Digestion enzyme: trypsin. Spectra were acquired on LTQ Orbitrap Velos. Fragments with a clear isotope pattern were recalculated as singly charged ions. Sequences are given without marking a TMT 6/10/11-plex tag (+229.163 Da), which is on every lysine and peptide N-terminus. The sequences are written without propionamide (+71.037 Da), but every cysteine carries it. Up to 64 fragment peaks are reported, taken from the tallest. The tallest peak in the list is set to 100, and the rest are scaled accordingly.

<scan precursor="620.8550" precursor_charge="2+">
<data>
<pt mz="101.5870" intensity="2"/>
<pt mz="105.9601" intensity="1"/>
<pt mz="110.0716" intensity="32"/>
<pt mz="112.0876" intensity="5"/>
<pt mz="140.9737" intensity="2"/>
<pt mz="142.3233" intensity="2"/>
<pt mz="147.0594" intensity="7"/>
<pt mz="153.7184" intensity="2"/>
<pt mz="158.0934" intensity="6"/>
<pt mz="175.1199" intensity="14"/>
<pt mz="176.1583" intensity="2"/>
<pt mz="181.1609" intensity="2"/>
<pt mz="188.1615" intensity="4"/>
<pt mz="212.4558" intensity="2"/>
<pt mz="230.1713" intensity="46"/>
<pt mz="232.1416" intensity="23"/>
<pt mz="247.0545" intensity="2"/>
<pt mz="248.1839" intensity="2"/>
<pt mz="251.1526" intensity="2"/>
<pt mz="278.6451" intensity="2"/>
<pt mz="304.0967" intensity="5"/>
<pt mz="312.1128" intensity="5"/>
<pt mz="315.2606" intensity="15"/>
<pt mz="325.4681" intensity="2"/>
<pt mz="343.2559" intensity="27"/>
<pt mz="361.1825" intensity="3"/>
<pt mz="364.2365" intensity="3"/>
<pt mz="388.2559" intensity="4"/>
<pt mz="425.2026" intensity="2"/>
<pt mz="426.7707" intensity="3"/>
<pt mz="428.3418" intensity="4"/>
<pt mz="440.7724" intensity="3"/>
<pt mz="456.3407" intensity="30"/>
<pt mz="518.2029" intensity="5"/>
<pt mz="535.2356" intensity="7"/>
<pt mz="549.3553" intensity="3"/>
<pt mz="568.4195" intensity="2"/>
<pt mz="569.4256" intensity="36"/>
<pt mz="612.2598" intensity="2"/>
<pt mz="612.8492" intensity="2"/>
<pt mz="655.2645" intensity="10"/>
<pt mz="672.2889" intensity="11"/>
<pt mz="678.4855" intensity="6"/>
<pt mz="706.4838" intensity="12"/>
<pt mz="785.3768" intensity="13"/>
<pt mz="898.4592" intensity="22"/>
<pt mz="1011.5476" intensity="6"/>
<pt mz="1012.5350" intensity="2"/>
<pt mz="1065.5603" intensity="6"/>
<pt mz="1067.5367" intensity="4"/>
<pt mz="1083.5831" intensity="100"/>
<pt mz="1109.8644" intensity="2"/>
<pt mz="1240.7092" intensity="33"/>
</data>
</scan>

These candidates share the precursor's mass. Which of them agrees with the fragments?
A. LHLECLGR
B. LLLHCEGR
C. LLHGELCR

LLLHCEGR, listed as B. Matched fragment ions of the b and y series: 4 for A, 12 for B and 5 for C.

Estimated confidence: 99%
Marked peaks: 110.07 H immonium; 112.09 R-NH3 immonium; 158.09 y1-NH3; 175.12 y1; 230.17 tag ion; 232.14 y2; 251.15 internal LH; 304.10 internal CE; 312.11 internal HC; 315.26 a1; 343.26 b1; 361.18 y3; 364.24 internal LLH; 428.34 a2; 440.77 b5²⁺; 456.34 b2; 518.20 y4-NH3; 535.24 y4; 569.43 b3; 655.26 y5-NH3; 672.29 y5; 678.49 a4; 706.48 b4; 785.38 y6; 898.46 y7; 1240.71 precursor